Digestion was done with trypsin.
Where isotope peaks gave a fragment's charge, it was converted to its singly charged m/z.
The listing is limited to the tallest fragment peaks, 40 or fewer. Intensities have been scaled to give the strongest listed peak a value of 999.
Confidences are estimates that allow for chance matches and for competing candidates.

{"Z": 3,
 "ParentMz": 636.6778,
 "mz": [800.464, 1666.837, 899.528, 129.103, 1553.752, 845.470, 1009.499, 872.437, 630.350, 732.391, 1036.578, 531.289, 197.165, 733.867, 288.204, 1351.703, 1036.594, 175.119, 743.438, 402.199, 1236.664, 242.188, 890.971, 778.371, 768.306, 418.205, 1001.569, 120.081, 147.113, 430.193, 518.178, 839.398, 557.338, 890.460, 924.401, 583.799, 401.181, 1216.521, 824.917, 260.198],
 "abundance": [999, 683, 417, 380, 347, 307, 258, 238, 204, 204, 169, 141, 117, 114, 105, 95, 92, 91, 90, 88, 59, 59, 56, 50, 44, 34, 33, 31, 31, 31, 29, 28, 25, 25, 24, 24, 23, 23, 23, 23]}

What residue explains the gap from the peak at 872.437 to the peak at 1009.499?
Gap 137.062: histidine (H), residue mass 137.059.

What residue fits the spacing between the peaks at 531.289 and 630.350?
gap=99.061; residue=valine (V); residue mass=99.068

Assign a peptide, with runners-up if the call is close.
1. KILSN[+0.9840]DAEHVGLVINER, 99%

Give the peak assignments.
[(175.119, "y1"), (242.188, "b2"), (401.181, "y3-17"), (418.205, "y3"), (531.289, "y4"), (557.338, "b5"), (630.350, "y5"), (733.867, "y13^2"), (743.438, "y6"), (800.464, "y7"), (824.917, "y15-18^2"), (872.437, "b8"), (890.460, "y16^2"), (899.528, "y8"), (1009.499, "b9"), (1036.594, "y9"), (1236.664, "y11"), (1351.703, "y12"), (1553.752, "y14"), (1666.837, "y15")]